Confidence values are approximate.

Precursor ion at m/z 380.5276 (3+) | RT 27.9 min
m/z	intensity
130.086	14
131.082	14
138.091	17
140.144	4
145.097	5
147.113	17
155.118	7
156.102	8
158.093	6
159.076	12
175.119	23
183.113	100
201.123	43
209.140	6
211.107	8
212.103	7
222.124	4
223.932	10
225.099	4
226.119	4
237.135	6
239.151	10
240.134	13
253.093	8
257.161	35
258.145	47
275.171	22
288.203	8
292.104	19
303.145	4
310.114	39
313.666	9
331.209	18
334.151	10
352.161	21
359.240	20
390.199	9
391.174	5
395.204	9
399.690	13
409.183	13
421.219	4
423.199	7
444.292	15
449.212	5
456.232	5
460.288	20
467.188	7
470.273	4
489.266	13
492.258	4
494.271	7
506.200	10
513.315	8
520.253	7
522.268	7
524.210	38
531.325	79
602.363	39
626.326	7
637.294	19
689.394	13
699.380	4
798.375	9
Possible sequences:
1) EVLGDHVDQK (99%)
Mods: none
Molecular formula: C48H78N14O18
Mass error: -0.8 ppm
Share of listed intensity explained: 37%
Bond coverage: 7 of 9
Species: Cajanus cajan
Residues the ladder does not order: E1-V2, G4-D5
Annotation:
ion	m/z
y2-NH3	258.145
a2	201.123
internal GDH	310.114
y2-H2O	257.161
y2	275.171
internal DHV	352.161
y1	147.113
y2++	138.091
y1-NH3	130.086
y7++	399.690
y4	489.266
internal GDHV	409.183
y3	390.199
y7	798.375
y5++	313.666
b2-H2O	211.107
internal LGDH	423.199
y5	626.326
internal DHVD	467.188
y8++	456.232
y7-NH3++	391.174

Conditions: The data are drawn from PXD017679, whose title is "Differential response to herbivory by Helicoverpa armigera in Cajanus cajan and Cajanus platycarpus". In terms of species, the sample is from Cajanus cajan. Recorded for this sample: material: leaf. Protease: trypsin. Mass spectrometer: Q Exactive HF.